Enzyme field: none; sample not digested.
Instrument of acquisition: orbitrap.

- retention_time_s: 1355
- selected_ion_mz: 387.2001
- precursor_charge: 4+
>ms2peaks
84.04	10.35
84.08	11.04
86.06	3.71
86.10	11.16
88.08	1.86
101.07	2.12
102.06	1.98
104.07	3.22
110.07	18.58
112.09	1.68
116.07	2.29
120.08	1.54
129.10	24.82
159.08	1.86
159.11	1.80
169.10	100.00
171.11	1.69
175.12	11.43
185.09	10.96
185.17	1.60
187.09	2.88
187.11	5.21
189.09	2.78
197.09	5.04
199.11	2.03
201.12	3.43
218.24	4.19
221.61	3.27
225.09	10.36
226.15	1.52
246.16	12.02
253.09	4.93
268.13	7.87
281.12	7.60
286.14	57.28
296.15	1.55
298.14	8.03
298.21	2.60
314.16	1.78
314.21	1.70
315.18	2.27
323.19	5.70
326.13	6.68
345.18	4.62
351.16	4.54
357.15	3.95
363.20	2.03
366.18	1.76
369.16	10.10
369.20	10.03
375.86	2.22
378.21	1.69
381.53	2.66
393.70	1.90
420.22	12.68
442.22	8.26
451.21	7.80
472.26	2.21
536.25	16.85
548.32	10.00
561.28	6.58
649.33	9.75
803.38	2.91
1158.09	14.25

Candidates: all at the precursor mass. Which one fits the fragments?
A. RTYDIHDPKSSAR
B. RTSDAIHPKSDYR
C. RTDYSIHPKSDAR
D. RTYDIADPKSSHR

A, sequence RTYDIHDPKSSAR.

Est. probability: 99%
Annotated peaks: y1 at 175.12 | y2 at 246.16 | y4 at 420.22 | y5 at 548.32 | y6^2 at 323.19 | y10^3 at 375.86 | b4 at 536.25 | b5 at 649.33 | b6^2 at 393.70 | b7^2 at 451.21 | y3-H2O at 315.18 | immonium K-NH3 at 84.08 | immonium L/I at 86.10 | immonium H at 110.07 | immonium R-NH3 at 112.09